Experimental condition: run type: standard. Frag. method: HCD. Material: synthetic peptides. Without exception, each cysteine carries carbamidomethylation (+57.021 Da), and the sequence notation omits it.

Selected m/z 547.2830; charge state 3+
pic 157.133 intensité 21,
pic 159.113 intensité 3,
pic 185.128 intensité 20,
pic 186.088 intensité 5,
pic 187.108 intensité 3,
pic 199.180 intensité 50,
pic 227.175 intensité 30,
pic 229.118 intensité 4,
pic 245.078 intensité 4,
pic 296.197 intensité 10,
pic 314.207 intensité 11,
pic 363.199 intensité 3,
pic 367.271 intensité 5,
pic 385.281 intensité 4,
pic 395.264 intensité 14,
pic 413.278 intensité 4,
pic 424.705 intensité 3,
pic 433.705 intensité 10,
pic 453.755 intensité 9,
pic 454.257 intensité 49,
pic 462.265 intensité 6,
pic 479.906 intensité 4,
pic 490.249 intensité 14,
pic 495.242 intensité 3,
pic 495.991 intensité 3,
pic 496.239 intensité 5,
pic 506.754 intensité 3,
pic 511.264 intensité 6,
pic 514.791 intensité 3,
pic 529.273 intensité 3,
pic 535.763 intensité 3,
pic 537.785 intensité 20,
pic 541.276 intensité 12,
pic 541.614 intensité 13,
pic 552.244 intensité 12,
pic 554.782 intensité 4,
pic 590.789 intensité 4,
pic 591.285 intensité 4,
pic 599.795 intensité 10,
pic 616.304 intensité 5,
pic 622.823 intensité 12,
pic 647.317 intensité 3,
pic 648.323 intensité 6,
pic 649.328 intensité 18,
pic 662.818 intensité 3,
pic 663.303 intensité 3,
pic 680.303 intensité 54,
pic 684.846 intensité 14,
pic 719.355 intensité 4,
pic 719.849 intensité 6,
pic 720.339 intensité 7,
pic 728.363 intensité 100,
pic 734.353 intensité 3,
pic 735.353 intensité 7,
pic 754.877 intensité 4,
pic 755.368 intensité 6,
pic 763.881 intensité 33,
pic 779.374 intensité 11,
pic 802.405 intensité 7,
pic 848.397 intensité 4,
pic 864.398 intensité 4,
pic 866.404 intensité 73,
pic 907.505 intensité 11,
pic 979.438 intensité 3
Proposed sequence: LASAVQDHDQIVTSR
Confidence: secure
Modifications: none
Formula: C68H114N22O25
Calculated mass: 1638.8325 Da
Precursor error: -3.3 ppm
Bond coverage: 8 of 14
Precursor neutral mass: 1638.827 Da
Peak labels: y13++ at 728.363, y14++ at 763.881, a2 at 157.133, b2 at 185.128, y11++ at 649.328, y12++ at 684.846, p-NH3+++ at 541.614, p-H2O+++ at 541.276, internal-IVT at 314.207, internal-IVT-H2O at 296.197, y10++ at 599.795, y14-NH3++ at 755.368, y4 at 462.265, y13-NH3++ at 719.849, y14-H2O++ at 754.877, y13-H2O++ at 719.355, y10-NH3++ at 591.285, y10-H2O++ at 590.789, y3 at 363.199, y9++ at 535.763